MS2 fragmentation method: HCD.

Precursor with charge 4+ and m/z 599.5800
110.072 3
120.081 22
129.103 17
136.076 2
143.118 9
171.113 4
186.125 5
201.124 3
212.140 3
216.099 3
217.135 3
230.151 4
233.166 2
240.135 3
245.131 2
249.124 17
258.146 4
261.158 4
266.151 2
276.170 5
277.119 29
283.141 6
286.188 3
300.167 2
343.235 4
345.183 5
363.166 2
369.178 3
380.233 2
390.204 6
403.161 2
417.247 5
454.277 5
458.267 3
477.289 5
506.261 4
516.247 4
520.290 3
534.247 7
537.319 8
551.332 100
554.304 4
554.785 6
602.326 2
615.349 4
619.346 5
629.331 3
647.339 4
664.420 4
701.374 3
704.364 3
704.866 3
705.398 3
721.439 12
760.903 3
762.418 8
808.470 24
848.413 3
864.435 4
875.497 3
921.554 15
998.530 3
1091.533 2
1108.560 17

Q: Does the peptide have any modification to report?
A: Nope.

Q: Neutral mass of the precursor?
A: M = (m/z − 1.00728) × 4 = 2394.291 Da.

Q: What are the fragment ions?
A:
* 261.158 = y_2 +NK
* 417.247 = y_4 +GV
* 554.304 = y_5 +H
* 701.374 = y_6 +F
* 864.435 = y_7 +Y
* 506.261 = y_8++ +F
* 1108.560 = y_9 +P
* 554.785 = y_9++
* 647.339 = y_11++ +GK
* 704.364 = y_12++ +N
* 760.903 = y_13++ +I
* 998.530 = y_17++
* 171.113 = b_2 +AV
* 615.349 = b_6
* 762.418 = b_7 +F
* 875.497 = b_8 +L
* 129.103 = y_1-H2O
* 1091.533 = y_9-NH3
* 143.118 = a_2
* 300.167 = internal NGK
* 363.166 = internal SQF
* 110.072 = immonium H
* 120.081 = immonium F
* 136.076 = immonium Y
* 704.866 = y_12++ isotope

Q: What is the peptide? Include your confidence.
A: AVTKSQFLINGKPFYFHGVNK
How sure: 0.99

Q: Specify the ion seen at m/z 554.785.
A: Ion: y_9++. m/z: 554.785. Corresponds to the last 9 residues (PFYFHGVNK), charge 2+.